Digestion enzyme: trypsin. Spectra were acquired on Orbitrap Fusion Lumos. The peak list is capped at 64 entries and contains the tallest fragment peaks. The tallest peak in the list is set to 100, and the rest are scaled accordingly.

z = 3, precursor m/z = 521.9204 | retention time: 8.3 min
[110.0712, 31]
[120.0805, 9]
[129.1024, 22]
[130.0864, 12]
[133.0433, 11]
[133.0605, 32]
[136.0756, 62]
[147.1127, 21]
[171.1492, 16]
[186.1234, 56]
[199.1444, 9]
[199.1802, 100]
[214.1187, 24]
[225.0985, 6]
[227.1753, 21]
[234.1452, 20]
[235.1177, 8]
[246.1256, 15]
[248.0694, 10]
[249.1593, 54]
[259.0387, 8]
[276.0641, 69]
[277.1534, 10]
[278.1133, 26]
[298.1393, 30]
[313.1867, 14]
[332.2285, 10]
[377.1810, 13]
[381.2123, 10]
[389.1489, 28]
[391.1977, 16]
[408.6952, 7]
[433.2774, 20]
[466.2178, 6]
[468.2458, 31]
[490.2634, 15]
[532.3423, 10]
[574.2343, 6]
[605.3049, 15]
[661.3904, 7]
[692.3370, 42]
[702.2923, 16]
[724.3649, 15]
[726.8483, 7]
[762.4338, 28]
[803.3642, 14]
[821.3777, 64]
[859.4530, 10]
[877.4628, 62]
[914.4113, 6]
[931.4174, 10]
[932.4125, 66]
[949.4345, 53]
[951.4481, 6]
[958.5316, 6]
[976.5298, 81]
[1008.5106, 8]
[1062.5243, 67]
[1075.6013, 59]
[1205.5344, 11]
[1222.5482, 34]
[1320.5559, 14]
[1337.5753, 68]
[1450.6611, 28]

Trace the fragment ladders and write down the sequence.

In neutral form, the 3+ precursor at m/z 521.9204 has a mass of 1562.739 Da.

y series, C-terminal end first, starting from the mass of water plus a proton (19.018):
y1 147.1127: +128.0949 = K
y2 234.1452: +87.0325 = S
y3 381.2123: +147.0671 = F
y4 468.2458: +87.0335 = S
y5 605.3049: +137.0591 = H
y6 692.3370: +87.0321 = S
y7 821.3777: +129.0407 = E
y8 949.4345: +128.0568 = Q
y9 1062.5243: +113.0898 = L/I
y10 1222.5482: +160.0239 = C(+57.02)
y11 1337.5753: +115.0271 = D
y12 1450.6611: +113.0858 = L/I
Last y ion to MH+: 113.09 = L/I

matched_peptide = LLDC(+57.02)LQESHSFSK; calculated_mass = 1562.740 Da. The ladders do not distinguish L from I.

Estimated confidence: secure, 99%
Fragment annotation:
ion	m/z
immonium H	110.0712
immonium F	120.0805
y1-H2O	129.1024
y1-NH3	130.0864
immonium C(cam)	133.0433
y1	147.1127
a2	199.1802
int(SH)	225.0985
b2	227.1753
y2	234.1452
int(DC(+57.02)-CO)	248.0694
int(DC(+57.02))	276.0641
y3	381.2123
int(LDC(+57.02))	389.1489
y8-H2O^2	466.2178
y4	468.2458
y5	605.3049
y6	692.3370
y7-H2O	803.3642
y7	821.3777
y8-H2O	931.4174
y8-NH3	932.4125
y8	949.4345
y9	1062.5243
y10-NH3	1205.5344
y10	1222.5482
y11-NH3	1320.5559
y11	1337.5753
y12	1450.6611